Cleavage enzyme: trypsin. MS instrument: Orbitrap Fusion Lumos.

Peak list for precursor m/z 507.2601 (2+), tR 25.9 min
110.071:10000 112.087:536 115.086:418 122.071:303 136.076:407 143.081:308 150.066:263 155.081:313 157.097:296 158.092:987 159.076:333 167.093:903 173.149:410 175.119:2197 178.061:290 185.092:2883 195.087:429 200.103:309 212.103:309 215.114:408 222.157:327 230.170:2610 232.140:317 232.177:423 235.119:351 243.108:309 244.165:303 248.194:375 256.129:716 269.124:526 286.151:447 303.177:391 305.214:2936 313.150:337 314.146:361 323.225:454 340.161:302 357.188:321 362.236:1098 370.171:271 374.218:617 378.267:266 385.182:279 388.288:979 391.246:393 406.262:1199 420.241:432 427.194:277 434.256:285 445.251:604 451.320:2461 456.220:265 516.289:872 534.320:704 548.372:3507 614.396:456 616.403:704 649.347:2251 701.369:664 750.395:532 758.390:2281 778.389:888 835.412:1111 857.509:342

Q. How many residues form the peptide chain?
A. Length: 13 residues.

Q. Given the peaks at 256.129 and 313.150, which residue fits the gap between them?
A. A gap of 57.021 fits glycine (G), residue mass 57.021.

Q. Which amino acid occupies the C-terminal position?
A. Arginine, R.

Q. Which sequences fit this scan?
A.
1. [Acetyl]-AAAGGGAAAAAGR (prob. 99%)

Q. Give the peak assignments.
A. 185.092 is b2; 758.390 is y10; 175.119 is y1; 158.092 is y1-17; 516.289 is y6; 256.129 is b3; 701.369 is y9; 374.218 is y4; 445.251 is y5; 112.087 is R-17 immonium; 286.151 is y3-17; 215.114 is y2-17; 303.177 is y3; 313.150 is b4; 357.188 is y4-17; 232.140 is y2; 243.108 is internal AGGG; 200.103 is internal AAG; 157.097 is a2; 427.194 is b6; 370.171 is b5

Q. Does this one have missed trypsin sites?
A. There are none.

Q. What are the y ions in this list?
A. y1, y2, y3, y4, y5, y6, y9 and y10.